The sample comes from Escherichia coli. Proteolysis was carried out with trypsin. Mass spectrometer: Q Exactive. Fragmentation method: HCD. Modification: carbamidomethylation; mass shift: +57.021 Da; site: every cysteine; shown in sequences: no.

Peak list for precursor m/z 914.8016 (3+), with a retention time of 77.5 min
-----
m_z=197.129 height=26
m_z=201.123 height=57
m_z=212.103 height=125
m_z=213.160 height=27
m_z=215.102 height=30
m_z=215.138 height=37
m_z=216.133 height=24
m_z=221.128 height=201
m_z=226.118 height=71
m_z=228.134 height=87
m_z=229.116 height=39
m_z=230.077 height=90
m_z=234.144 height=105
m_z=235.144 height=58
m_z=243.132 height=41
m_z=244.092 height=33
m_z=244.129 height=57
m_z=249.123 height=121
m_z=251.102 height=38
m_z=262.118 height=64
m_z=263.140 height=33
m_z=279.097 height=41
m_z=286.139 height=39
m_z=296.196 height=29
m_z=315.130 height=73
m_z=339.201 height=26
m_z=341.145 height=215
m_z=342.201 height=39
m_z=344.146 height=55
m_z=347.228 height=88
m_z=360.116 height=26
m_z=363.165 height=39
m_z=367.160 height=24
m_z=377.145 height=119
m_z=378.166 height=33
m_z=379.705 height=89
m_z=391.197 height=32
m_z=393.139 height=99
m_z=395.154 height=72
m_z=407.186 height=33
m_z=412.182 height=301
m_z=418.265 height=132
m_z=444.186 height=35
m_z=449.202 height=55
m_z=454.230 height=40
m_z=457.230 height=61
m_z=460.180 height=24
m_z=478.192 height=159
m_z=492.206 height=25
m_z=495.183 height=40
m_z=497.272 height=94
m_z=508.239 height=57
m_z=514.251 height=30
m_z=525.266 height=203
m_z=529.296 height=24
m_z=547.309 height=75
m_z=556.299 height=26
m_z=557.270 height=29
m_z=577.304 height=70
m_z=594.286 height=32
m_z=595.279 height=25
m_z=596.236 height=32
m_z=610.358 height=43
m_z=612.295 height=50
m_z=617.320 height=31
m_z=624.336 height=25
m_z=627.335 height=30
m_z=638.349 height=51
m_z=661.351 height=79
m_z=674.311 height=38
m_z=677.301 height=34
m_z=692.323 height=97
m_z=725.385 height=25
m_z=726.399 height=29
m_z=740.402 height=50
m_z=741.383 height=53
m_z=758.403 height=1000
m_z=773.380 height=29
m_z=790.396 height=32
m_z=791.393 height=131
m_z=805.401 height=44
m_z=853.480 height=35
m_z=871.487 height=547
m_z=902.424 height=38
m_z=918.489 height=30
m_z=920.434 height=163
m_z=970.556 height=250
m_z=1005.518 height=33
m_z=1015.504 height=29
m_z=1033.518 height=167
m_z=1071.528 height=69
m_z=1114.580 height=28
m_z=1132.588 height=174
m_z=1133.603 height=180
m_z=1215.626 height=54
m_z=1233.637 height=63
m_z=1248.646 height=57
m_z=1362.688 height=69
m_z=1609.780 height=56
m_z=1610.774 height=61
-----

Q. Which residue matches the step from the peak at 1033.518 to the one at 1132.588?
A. A residue mass of 99.068, that of valine (V), matches the observed gap of 99.070.

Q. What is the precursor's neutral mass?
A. 2741.383 Da, i.e. (m/z − 1.00728) × 3.

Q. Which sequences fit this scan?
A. DKYGLDVELVTFNDYVLPNEALSK [99%]

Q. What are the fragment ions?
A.
* 201.123 = y4-NH3++
* 212.103 = internal PN
* 213.160 = internal LV
* 215.102 = internal DV
* 215.138 = internal EL-CO
* 216.133 = a2+
* 221.128 = internal TF-CO
* 226.118 = b2-H2O+
* 230.077 = internal ND
* 234.144 = y2+
* 235.144 = internal YV-CO
* 243.132 = internal EL
* 244.092 = internal NE
* 244.129 = b2+
* 249.123 = internal TF
* 251.102 = internal DY-CO
* 262.118 = internal FN
* 263.140 = internal YV
* 279.097 = internal DY
* 286.139 = internal GLD
* 315.130 = internal NEA
* 341.145 = internal PNE
* 342.201 = internal VEL
* 344.146 = internal DVE
* 347.228 = y3+
* 363.165 = internal TFN
* 377.145 = internal FND
* 378.166 = internal DYV
* 379.705 = y7++
* 393.139 = internal NDY
* 412.182 = internal PNEA
* 418.265 = y4+
* 449.202 = internal YGLD
* 454.230 = internal LPNE
* 457.230 = internal LDVE
* 478.192 = internal TFND
* 492.206 = internal NDYV
* 525.266 = internal PNEAL
* 529.296 = y5-H2O+
* 547.309 = y5+
* 612.295 = internal PNEALS
* 617.320 = b11++
* 661.351 = y6+
* 674.311 = b6-H2O+
* 692.323 = b6+
* 741.383 = y7-NH3+
* 758.403 = y7+
* 773.380 = b7-H2O+
* 791.393 = b7+
* 853.480 = y8-H2O+
* 871.487 = y8+
* 902.424 = b8-H2O+
* 920.434 = b8+
* 970.556 = y9+
* 1005.518 = a9+
* 1015.504 = b9-H2O+
* 1033.518 = b9+
* 1114.580 = b10-H2O+
* 1132.588 = b10+
* 1215.626 = b11-H2O+
* 1233.637 = b11+
* 1248.646 = y11+
* 1362.688 = y12+
* 1609.780 = b14+
* 1610.774 = b14+ isotope

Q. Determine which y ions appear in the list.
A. y2, y3, y4, y5, y6, y7, y8, y9, y11 and y12.

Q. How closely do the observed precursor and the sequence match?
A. The error is +1.1 ppm relative to the theoretical m/z of 914.8006.